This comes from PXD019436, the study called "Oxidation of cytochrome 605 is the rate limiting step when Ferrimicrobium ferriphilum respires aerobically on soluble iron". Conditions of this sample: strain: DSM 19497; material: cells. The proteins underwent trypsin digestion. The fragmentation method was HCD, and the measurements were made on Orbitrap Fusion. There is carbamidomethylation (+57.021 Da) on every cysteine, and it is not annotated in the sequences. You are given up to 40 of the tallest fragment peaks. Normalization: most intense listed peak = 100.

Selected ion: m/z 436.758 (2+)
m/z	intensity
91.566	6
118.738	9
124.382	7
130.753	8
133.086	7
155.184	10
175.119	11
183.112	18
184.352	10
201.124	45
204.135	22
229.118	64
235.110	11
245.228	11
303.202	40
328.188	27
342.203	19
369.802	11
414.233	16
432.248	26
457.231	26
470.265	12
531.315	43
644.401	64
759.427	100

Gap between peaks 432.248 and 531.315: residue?
Between the peaks lies a gap of 99.067, matching valine (V), for which the residue mass is 99.068.

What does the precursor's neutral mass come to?
(m/z − 1.00728) × 2 = 871.501 Da.

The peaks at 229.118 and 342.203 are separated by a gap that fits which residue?
The separation is 113.085, consistent with leucine or isoleucine (L/I) at residue mass 113.084.

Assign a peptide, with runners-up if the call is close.
IDIVEVGK (prob. 99%)

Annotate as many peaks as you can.
204.14 = y(2); 303.20 = y(3); 432.25 = y(4); 531.32 = y(5); 644.40 = y(6); 759.43 = y(7); 229.12 = b(2); 342.20 = b(3); 414.23 = y(4)-H2O; 201.12 = a(2); 328.19 = int DIV; 457.23 = int DIVE

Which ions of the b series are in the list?
b2 and b3.